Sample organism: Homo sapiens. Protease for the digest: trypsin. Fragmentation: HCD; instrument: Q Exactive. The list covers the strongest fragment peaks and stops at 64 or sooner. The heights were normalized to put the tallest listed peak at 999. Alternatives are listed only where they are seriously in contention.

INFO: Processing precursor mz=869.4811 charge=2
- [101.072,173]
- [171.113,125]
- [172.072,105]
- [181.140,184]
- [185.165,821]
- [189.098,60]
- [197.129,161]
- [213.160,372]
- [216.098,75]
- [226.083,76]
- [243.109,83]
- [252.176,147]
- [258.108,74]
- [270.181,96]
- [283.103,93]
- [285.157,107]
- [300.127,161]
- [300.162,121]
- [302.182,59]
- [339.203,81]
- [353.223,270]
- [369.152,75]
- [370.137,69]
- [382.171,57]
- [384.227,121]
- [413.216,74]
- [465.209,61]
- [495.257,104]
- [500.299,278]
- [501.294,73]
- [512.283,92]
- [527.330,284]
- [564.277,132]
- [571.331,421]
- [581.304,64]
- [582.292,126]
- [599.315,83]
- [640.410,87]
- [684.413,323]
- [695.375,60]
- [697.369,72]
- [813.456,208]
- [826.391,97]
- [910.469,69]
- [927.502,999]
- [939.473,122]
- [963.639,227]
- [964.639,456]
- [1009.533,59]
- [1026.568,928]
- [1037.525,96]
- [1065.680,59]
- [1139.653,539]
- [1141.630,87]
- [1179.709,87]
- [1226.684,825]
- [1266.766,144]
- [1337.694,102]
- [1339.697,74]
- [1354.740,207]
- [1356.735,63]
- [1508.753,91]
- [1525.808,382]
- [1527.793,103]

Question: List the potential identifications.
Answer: VIGNQSLVNELAFTAR(+6)
Reliability: 0.99

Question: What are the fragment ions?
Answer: 181.140 [y1], 252.176 [y2], 353.223 [y3], 571.331 [y5], 684.413 [y6], 813.456 [y7], 927.502 [y8], 1026.568 [y9], 1139.653 [y10], 1226.684 [y11], 1354.740 [y12], 1525.808 [y14], 213.160 [b2], 270.181 [b3], 384.227 [b4], 512.283 [b5], 599.315 [b6], 910.469 [y8-NH3], 1009.533 [y9-NH3], 495.257 [b5-NH3], 581.304 [b6-H2O], 582.292 [b6-NH3], 695.375 [b7-NH3], 1037.525 [b10-NH3], 185.165 [a2], 171.113 [internal IG], 172.072 [internal GN], 216.098 [internal QS], 243.109 [internal NQ], 285.157 [internal IGN], 413.216 [internal IGNQ], 101.072 [imm(Q)]

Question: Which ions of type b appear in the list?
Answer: b2, b3, b4, b5 and b6.

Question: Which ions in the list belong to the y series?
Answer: y1, y2, y3, y5, y6, y7, y8, y9, y10, y11, y12 and y14.

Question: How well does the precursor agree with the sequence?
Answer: The m/z calculates to 869.4831, so the error is -2.3 ppm.